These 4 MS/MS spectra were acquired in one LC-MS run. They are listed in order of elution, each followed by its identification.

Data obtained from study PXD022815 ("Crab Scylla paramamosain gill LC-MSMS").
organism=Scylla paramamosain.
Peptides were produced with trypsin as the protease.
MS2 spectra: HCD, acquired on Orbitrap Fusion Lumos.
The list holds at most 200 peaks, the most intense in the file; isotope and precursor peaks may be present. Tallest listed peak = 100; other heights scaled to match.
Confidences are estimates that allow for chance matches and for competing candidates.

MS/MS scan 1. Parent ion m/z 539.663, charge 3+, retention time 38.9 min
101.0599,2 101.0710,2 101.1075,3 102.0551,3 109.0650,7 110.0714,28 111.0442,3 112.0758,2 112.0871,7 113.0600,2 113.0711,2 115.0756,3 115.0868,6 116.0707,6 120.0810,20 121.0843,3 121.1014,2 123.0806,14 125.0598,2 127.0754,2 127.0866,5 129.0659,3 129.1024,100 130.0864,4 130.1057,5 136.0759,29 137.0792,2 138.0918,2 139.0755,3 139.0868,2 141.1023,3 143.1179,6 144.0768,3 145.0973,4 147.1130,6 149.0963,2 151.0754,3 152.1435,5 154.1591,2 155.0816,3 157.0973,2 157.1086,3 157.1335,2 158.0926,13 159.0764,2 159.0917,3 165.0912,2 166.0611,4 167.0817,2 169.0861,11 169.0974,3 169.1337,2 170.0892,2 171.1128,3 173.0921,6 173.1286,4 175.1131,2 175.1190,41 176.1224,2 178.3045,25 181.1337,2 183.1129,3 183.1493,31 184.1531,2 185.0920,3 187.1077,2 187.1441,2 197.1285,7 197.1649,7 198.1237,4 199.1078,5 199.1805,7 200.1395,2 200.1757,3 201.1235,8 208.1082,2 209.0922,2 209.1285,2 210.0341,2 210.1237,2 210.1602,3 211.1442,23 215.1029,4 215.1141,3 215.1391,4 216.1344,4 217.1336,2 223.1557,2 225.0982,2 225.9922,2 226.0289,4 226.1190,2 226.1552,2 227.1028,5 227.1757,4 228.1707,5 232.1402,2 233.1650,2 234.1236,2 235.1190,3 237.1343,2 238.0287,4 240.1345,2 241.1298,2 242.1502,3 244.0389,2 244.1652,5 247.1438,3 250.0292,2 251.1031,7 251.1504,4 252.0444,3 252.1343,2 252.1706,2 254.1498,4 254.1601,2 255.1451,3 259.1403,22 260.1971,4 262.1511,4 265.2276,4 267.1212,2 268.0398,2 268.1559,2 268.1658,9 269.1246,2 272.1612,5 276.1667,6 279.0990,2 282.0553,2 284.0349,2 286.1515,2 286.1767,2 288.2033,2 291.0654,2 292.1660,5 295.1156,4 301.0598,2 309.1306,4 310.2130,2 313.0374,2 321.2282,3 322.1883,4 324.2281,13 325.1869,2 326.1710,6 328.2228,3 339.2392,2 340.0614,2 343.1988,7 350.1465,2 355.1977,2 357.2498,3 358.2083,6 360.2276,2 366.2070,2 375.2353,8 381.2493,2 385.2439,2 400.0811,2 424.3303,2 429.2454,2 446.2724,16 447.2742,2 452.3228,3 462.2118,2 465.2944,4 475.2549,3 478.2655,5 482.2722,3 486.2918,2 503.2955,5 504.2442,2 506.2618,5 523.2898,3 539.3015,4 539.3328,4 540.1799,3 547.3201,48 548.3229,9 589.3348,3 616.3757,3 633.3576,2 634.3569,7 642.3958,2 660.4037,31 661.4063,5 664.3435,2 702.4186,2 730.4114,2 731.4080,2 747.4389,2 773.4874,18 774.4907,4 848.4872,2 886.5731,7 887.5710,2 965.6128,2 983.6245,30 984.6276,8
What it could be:
#1 KVDYKPLLITAVTR, 99%
Ion assignments: a1 (101.1075); R-NH3 immonium (112.0871); Y immonium (136.0759); Y immonium M+1 (137.0792); y1-H2O (157.1086); y1-NH3 (158.0926); y1 (175.1190); y1 M+1 (176.1224); a2 (200.1757); b2-H2O (210.1602); b2-NH3 (211.1442); b2 (228.1707); int TAV-H2O (254.1498); y2-NH3 (259.1403); int ITA-H2O (268.1658); int TAV (272.1612); y2 (276.1667); int ITA (286.1767); int LIT-H2O (310.2130); int PLL (324.2281); b3-H2O (325.1869); b3-NH3 (326.1710); int LIT (328.2228); int KPL (339.2392); b3 (343.1988); y3-NH3 (358.2083); b6²⁺ (366.2070); y3 (375.2353); int ITAV (385.2439); y4-NH3 (429.2454); y4 (446.2724); y4 M+1 (447.2742); int KPLL (452.3228); a4 (478.2655); int DYKP (504.2442); b4 (506.2618); y5 (547.3201); y5 M+1 (548.3229); b5 (634.3569); y6-H2O (642.3958); y6 (660.4037); y6 M+1 (661.4063); y7 (773.4874); y7 M+1 (774.4907); y8 (886.5731); y8 M+1 (887.5710); y9-H2O (965.6128); y9 (983.6245); y9 M+1 (984.6276)

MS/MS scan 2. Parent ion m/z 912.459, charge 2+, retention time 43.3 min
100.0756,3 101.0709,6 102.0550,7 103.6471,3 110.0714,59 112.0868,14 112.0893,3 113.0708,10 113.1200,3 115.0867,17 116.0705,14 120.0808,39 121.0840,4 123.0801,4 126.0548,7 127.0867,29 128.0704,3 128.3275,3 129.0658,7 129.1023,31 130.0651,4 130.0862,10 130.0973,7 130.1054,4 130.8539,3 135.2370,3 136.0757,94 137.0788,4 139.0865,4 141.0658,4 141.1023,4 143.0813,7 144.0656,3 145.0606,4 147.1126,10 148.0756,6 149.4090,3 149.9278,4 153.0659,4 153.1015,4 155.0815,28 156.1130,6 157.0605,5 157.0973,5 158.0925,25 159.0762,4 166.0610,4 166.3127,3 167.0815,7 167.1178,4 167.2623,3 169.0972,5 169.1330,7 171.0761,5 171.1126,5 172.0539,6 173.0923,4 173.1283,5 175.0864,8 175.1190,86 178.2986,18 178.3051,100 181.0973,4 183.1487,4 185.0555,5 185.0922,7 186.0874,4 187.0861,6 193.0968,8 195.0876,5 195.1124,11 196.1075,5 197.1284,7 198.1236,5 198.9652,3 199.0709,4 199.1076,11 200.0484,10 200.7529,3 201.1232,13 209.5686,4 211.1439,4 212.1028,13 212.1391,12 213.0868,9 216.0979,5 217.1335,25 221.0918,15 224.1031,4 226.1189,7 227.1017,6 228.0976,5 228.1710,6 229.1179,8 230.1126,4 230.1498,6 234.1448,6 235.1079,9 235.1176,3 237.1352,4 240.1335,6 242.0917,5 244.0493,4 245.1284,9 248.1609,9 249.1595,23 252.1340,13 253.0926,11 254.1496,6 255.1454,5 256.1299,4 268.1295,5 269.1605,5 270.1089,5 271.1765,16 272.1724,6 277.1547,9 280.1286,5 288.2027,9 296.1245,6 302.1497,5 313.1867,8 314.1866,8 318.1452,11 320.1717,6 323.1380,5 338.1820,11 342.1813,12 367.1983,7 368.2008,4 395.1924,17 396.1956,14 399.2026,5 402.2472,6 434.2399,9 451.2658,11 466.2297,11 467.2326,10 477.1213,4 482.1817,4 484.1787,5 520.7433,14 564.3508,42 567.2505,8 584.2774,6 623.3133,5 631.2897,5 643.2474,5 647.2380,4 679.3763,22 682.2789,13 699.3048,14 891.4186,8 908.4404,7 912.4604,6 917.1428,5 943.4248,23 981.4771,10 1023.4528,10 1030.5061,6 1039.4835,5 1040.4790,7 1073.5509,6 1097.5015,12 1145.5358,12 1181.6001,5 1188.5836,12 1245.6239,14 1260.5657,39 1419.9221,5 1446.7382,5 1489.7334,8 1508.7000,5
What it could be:
#1 YGPPFPTRNDDIYLR, 99%
Ion assignments: R-NH3 immonium (112.0868); F immonium (120.0808); F immonium M+1 (121.0840); Y immonium (136.0757); Y immonium M+1 (137.0788); y1-NH3 (158.0925); y1 (175.1190); a2 (193.0968); b2 (221.0918); int GPP (252.1340); y2-NH3 (271.1765); y2 (288.2027); b3 (318.1452); int PPF (342.1813); int GPPF (399.2026); y3-NH3 (434.2399); y3 (451.2658); y4 (564.3508); int PTRND (584.2774); y10-NH3²⁺ (623.3133); y5 (679.3763); int PTRNDD (699.3048); y7-NH3 (891.4186); y7 (908.4404); precursor²⁺ (912.4604); b9 (1030.5061); b10 (1145.5358); y10-NH3 (1245.6239); b11 (1260.5657); y12-NH3 (1489.7334)

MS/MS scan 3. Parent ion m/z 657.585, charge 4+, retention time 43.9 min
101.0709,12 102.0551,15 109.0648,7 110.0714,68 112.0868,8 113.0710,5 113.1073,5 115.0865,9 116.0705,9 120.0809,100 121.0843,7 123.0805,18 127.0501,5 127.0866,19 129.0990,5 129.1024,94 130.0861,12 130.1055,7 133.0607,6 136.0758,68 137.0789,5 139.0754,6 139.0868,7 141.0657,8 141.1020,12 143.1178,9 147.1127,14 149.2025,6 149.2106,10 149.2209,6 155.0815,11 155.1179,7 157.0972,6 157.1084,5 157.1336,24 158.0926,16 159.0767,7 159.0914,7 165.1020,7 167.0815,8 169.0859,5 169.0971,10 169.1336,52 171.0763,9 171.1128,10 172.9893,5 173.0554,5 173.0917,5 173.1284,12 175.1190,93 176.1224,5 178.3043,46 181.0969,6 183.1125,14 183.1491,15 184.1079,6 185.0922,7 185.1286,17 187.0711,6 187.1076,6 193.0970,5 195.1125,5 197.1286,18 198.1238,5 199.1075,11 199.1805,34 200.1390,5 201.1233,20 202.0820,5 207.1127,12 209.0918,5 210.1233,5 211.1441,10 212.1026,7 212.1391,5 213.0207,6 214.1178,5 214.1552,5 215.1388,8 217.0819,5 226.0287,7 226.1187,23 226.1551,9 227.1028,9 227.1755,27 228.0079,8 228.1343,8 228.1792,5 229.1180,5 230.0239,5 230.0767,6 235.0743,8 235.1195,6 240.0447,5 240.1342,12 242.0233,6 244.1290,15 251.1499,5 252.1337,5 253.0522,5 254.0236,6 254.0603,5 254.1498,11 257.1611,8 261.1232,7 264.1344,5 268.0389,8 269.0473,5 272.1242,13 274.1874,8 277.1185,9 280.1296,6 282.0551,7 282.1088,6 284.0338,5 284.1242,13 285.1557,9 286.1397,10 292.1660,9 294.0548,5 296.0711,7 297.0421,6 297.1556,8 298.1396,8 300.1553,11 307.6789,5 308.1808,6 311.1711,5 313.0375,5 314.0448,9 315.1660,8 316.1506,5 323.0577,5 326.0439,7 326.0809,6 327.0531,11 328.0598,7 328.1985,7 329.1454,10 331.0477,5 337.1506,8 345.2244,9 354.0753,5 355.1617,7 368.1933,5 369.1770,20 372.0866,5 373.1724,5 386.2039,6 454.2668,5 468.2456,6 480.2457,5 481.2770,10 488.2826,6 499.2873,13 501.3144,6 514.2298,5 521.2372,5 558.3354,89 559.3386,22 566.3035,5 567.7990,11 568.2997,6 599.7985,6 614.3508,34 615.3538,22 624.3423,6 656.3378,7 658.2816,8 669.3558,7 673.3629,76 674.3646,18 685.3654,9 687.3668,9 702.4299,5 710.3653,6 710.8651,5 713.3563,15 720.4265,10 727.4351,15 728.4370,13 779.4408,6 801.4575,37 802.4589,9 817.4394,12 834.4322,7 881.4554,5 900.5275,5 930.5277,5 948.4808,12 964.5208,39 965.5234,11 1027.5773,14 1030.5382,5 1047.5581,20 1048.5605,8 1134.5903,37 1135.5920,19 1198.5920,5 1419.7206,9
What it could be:
#1 LADKATSFNPVGDISM(+15.99)YKDGGVAVR, 99%
Ion assignments: R-NH3 immonium (112.0868); F immonium (120.0809); F immonium M+1 (121.0843); Y immonium (136.0758); Y immonium M+1 (137.0789); y1-H2O (157.1084); a2 (157.1336); y1-NH3 (158.0926); y1 (175.1190); y1 M+1 (176.1224); b2 (185.1286); int GGV (214.1178); int GVA (228.1343); int DGG (230.0767); int PVG (254.1498); y2-NH3 (257.1611); int VGD (272.1242); y2 (274.1874); int GGVA (285.1557); int GDI (286.1397); int DIS-H2O (298.1396); b3 (300.1553); int NPV (311.1711); int ADK (315.1660); int DIS (316.1506); y3-NH3 (328.1985); int DGGV (329.1454); y3 (345.2244); int NPVG (368.1933); int PVGD (369.1770); int GDIS (373.1724); int ADKA (386.2039); b5-H2O (481.2770); b5 (499.2873); y5 (501.3144); y6 (558.3354); y6 M+1 (559.3386); y11-CH4SO²⁺ (567.7990); y11-CH4SO²⁺ M+1 (568.2997); y11²⁺ (599.7985); b7-H2O (669.3558); y7 (673.3629); y7 M+1 (674.3646); b7 (687.3668); y8 (801.4575); y8 M+1 (802.4589); b8 (834.4322); b9 (948.4808); y9 (964.5208); y9 M+1 (965.5234); y10-CH4SO (1047.5581); y10-CH4SO M+1 (1048.5605); y11-CH4SO (1134.5903); y11-CH4SO M+1 (1135.5920); y11 (1198.5920); y14-CH4SO (1419.7206)

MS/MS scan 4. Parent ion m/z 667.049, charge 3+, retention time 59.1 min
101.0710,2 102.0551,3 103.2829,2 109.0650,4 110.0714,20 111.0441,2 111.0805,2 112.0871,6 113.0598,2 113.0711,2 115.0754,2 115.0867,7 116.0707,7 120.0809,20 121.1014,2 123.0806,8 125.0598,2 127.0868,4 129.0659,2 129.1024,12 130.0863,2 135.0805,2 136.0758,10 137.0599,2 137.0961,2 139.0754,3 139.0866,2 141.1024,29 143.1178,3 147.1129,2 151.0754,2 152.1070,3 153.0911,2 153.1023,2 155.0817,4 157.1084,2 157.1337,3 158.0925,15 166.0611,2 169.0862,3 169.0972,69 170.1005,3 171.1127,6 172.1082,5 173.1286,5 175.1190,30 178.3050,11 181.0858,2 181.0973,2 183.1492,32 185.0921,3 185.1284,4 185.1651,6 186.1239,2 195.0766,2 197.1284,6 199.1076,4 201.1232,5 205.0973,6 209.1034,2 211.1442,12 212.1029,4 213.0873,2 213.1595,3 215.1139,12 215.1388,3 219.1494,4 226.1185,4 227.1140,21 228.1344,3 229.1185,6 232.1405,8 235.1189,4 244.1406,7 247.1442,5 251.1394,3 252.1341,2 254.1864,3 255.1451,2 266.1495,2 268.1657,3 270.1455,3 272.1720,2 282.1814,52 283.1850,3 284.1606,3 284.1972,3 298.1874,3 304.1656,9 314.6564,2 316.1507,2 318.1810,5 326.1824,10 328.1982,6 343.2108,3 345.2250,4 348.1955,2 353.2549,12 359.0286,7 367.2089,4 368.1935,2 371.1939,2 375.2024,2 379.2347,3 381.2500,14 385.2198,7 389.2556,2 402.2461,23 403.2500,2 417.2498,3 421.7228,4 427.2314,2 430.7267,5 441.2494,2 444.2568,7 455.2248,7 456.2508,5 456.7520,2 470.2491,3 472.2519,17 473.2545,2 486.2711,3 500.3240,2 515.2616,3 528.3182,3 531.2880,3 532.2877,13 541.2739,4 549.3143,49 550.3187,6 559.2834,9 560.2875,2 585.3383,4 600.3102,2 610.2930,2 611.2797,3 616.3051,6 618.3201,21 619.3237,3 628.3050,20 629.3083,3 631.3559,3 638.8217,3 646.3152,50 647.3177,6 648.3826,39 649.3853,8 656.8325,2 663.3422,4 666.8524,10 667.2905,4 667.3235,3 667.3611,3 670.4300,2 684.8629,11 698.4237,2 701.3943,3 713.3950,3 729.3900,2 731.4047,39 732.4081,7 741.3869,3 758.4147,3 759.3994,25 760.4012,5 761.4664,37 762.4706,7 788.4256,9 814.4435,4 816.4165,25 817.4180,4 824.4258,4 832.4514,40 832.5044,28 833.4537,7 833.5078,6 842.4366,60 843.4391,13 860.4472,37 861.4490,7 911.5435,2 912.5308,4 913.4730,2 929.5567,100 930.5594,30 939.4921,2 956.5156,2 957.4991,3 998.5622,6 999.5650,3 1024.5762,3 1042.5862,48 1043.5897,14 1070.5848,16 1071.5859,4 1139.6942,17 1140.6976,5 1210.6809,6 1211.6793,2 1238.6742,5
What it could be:
#1 SRVESSLTPLPALVFGLGR, 99%
Ion assignments: E immonium (102.0551); R-NH3 immonium (112.0871); F immonium (120.0809); int PA-CO (141.1024); int GL-CO (143.1178); y1-H2O (157.1084); int AL-CO (157.1337); y1-NH3 (158.0925); int PA (169.0972); int PA M+1 (170.1005); int GL (171.1127); b3²⁺ (172.1082); int SL-CO (173.1286); y1 (175.1190); int TP-H2O (181.0973); int PL-CO (183.1492); int AL (185.1284); int LV-CO (185.1651); int LT-H2O (197.1284); int TP (199.1076); int SL (201.1232); int FG (205.0973); int PL (211.1442); int LV (213.1595); y2-NH3 (215.1139); int LT (215.1388); int VF-CO (219.1494); b2-NH3 (227.1140); int GLG (228.1344); int VE (229.1185); y2 (232.1405); b2 (244.1406); int VF (247.1442); int LPA (282.1814); int LPA M+1 (283.1850); int ALV (284.1972); int VFG (304.1656); b6-H2O²⁺ (314.6564); int VES (316.1507); int FGL (318.1810); b3-NH3 (326.1824); y3-NH3 (328.1982); b3 (343.2108); y3 (345.2250); b7-H2O²⁺ (371.1939); int FGLG (375.2024); int PLPA (379.2347); int PALV (381.2500); y4-NH3 (385.2198); y4 (402.2461); y4 M+1 (403.2500); int LVFG (417.2498); b8-H2O²⁺ (421.7228); b8²⁺ (430.7267); a4 (444.2568); b4-NH3 (455.2248); b9-H2O²⁺ (470.2491); b4 (472.2519); b4 M+1 (473.2545); int PALVF (528.3182); a5 (531.2880); y5-NH3 (532.2877); b5-H2O (541.2739); y5 (549.3143); y5 M+1 (550.3187); b5 (559.2834); b5 M+1 (560.2875); int PALVFG (585.3383); a6 (618.3201); a6 M+1 (619.3237); b6-H2O (628.3050); b6-H2O M+1 (629.3083); y6-NH3 (631.3559); b6 (646.3152); b6 M+1 (647.3177); y6 (648.3826); y6 M+1 (649.3853); a7 (731.4047); a7 M+1 (732.4081); b7-H2O (741.3869); b7 (759.3994); b7 M+1 (760.4012); y7 (761.4664); y7 M+1 (762.4706); a8 (832.4514); y8 (832.5044); a8 M+1 (833.4537); y8 M+1 (833.5078); b8-H2O (842.4366); b8-H2O M+1 (843.4391); b8 (860.4472); b8 M+1 (861.4490); y9-NH3 (912.5308); y9 (929.5567); y9 M+1 (930.5594); b9-H2O (939.4921); b9 (957.4991); a10 (1042.5862); a10 M+1 (1043.5897); b10 (1070.5848); b10 M+1 (1071.5859); y11 (1139.6942); y11 M+1 (1140.6976); a12 (1210.6809); a12 M+1 (1211.6793); b12 (1238.6742)